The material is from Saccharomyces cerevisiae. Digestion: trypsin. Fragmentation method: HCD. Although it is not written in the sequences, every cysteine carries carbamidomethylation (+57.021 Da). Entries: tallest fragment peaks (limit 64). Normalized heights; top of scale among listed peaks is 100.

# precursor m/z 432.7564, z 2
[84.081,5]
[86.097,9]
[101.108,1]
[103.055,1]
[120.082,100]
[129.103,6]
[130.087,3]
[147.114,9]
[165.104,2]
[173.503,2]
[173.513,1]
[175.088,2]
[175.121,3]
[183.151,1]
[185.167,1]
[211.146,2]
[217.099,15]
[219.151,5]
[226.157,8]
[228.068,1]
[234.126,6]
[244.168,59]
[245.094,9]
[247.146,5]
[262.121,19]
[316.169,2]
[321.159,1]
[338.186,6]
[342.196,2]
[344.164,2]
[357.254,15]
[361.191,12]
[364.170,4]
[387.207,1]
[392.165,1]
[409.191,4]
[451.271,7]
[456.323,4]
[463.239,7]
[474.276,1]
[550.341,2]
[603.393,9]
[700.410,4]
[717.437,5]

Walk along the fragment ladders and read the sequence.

The precursor m/z of 432.7564 at charge 2+ translates to a neutral mass of 863.498 Da.

y series read C-terminus first; origin at water plus a proton (19.018):
y1 147.114: +128.096 = K
y2 244.168: +97.054 = P
y3 357.254: +113.086 = L/I
y4 456.323: +99.069 = V
y5 603.393: +147.070 = F
y6 717.437: +114.044 = N
From the last y ion to the intact peptide (MH+): 147.07 = F

b series read N-terminus first; origin at a proton (1.007):
b2 262.121: +261.114 = a gap that could be F + N
b3 409.191: +147.070 = F

The match is FNFVLPK (calculated mass 863.491 Da). Caveat: nothing in these steps tells L from I.

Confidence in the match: firm, 99%
Explained peaks: y1 = 147.11, y2 = 244.17, y3 = 357.25, y4 = 456.32, y5 = 603.39, y6 = 717.44, b2 = 262.12, b3 = 409.19, y1-H2O = 129.10, y1-NH3 = 130.09, y2-H2O = 226.16, y6-NH3 = 700.41, b2-NH3 = 245.09, b3-NH3 = 392.17, a2 = 234.13, int(LP-CO) = 183.15, int(LP) = 211.15, int(FV-CO) = 219.15, int(FV) = 247.15, int(NFV) = 361.19, int(NFVL) = 474.28, imm. K-NH3 = 84.08, imm. L/I = 86.10, imm. K = 101.11, imm. F = 120.08